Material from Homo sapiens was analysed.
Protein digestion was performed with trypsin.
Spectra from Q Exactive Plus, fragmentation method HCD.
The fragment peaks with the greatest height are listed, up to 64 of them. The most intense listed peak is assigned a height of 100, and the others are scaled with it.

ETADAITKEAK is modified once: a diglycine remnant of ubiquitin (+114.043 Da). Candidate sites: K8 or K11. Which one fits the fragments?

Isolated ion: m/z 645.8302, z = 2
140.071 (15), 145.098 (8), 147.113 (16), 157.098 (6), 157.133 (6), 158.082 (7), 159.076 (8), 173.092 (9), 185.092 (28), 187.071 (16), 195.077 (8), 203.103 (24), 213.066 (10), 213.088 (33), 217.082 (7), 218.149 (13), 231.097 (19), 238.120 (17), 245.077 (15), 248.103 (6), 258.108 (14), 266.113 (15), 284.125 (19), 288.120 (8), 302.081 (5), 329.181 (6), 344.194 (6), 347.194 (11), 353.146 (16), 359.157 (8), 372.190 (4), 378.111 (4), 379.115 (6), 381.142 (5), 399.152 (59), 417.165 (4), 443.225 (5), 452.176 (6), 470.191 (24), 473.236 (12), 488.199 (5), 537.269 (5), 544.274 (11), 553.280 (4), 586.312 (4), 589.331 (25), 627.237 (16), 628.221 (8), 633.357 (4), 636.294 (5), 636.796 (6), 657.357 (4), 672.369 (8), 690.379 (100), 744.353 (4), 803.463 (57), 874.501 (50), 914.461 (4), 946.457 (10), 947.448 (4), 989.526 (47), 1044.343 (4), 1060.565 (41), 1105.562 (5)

The peptide is ETADAITK[+114.0429]EAK; the site is K8. A fit to y1 at 147.113, y2 at 218.149 and y3 at 347.194 is obtained with K8 and not with K11.

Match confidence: 99%
Peak labels: 145.10 [int. TA-CO], 147.11 [y1], 159.08 [int. AD-CO], 173.09 [int. TA], 187.07 [int. AD], 203.10 [a2], 213.09 [b2-H2O], 218.15 [y2], 231.10 [b2], 258.11 [int. ADA], 284.13 [b3-H2O], 288.12 [int. TAD], 329.18 [y3-H2O], 344.19 [int. TK[+114.0429]], 347.19 [y3], 359.16 [int. TADA], 372.19 [int. K[+114.0429]E], 399.15 [b4-H2O], 417.17 [b4], 443.23 [int. K[+114.0429]EA], 470.19 [b5-H2O], 473.24 [int. TK[+114.0429]E], 488.20 [b5], 544.27 [int. TK[+114.0429]EA], 589.33 [y4], 672.37 [y5-H2O], 690.38 [y5], 803.46 [y6], 874.50 [y7], 989.53 [y8], 1060.57 [y9]